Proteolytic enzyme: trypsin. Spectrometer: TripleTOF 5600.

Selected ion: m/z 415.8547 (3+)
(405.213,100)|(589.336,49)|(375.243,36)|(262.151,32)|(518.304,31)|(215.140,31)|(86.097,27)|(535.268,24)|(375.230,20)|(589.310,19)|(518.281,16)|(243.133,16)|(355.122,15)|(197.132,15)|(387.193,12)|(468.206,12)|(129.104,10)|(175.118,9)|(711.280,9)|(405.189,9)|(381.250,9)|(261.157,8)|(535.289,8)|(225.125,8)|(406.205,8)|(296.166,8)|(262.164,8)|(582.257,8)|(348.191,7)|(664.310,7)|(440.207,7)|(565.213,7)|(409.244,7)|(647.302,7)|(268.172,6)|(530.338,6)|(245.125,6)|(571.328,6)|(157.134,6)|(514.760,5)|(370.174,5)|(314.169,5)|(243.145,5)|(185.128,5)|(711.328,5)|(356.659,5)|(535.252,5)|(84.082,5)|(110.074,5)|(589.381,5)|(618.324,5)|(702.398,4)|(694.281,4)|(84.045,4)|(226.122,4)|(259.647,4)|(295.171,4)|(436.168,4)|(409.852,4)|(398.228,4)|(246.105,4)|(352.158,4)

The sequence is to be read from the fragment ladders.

With a charge of 3+, the precursor at m/z 415.8547 amounts to 1244.542 Da as a neutral molecule.

y ladder as read from the C-terminus, with water plus a proton (19.018) as the base:
y1 175.118: +156.100 = R
y2 262.151: +87.033 = S
y3 375.230: +113.079 = L/I
y4 535.268: +160.038 = C(+57.02)
y5 664.310: +129.042 = E
From: last y ion; to: whole peptide (MH+); difference: 581.24 = an unread stretch

b fragments, read from the N-terminus, starting with one proton (1.007):
b(n) 355.122: +354.115 = an unread stretch
b(n) 468.206: +113.084 = L/I
b(n) 582.257: +114.051 = N
b(n) 711.280: +129.023 = E

The steps fix {354.115}LNEC(cam)LSR, where a mass stands for residues that they leave open. L = Leu or Ile.

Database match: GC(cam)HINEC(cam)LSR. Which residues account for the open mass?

The gap of 354.115 is GC(cam)H, calculated 354.111.
Peptide mass: 1244.539 Da (calculated).

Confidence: firm, 99%
Peak annotations: 84.045 imm. E-18, 86.097 imm. L/I, 110.074 imm. H, 175.118 y(1), 245.125 y(2)-17, 262.151 y(2), 355.122 b(3), 375.230 y(3), 409.852 p-18(3+), 436.168 b(7)(2+), 440.207 a(4), 468.206 b(4), 514.760 y(8)(2+), 535.268 y(4), 565.213 b(5)-17, 582.257 b(5), 664.310 y(5), 711.280 b(6)